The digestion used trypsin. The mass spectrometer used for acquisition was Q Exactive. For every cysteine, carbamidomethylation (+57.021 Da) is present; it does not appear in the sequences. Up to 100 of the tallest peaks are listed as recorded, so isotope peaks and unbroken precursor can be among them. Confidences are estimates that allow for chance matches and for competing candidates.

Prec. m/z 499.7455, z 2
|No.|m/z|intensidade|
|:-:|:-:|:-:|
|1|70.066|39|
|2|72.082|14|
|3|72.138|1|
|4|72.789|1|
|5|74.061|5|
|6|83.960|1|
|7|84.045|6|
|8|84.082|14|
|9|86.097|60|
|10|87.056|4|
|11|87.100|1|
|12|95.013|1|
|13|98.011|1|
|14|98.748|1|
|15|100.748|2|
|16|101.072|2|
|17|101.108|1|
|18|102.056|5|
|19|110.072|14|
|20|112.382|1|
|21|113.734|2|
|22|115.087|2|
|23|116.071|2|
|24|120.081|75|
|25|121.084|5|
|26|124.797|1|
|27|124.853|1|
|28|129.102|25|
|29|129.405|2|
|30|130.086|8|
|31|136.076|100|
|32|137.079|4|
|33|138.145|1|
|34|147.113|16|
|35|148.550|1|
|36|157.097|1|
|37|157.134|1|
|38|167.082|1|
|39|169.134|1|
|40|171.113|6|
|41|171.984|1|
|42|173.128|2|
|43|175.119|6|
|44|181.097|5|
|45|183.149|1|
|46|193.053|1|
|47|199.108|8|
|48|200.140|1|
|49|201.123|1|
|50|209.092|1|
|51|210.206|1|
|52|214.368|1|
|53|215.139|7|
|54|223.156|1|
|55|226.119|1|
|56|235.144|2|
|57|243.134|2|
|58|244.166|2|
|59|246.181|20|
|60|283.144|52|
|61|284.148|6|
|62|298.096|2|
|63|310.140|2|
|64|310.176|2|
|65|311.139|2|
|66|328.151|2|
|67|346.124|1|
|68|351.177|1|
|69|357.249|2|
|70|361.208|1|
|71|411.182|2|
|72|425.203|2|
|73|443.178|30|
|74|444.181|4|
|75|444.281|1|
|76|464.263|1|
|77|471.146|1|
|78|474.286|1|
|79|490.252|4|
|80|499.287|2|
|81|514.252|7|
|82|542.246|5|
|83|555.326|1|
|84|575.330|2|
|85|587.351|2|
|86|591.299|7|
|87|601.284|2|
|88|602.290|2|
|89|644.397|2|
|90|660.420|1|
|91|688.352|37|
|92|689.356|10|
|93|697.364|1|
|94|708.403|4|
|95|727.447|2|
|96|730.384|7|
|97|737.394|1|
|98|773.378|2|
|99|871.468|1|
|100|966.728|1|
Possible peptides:
1. FYPTEDVK - 0.99
Modified residues: none
Molecular formula: C47H67N9O15
Monoisotopic mass: 997.4757 Da
Explained intensity: 72%
Bonds covered: 6 of 7
Observed mass: 997.476 Da
Peaks accounted for:
* 70.066 = P immonium
* 72.082 = V immonium
* 74.061 = T immonium
* 84.045 = E-H2O immonium
* 84.082 = K-NH3 immonium
* 101.108 = K immonium
* 102.056 = E immonium
* 120.081 = F immonium
* 121.084 = F immonium 13C
* 129.102 = y1-H2O
* 130.086 = y1-NH3
* 136.076 = Y immonium
* 137.079 = Y immonium 13C
* 147.113 = y1
* 171.113 = internal PT-CO
* 181.097 = internal PT-H2O
* 199.108 = internal PT
* 246.181 = y2
* 283.144 = a2
* 284.148 = a2 13C
* 310.140 = internal PTE-H2O
* 311.139 = b2
* 328.151 = internal PTE
* 346.124 = internal TED
* 361.208 = y3
* 443.178 = internal PTED
* 444.181 = internal PTED 13C
* 490.252 = y4
* 542.246 = internal PTEDV
* 591.299 = y5
* 688.352 = y6
* 689.356 = y6 13C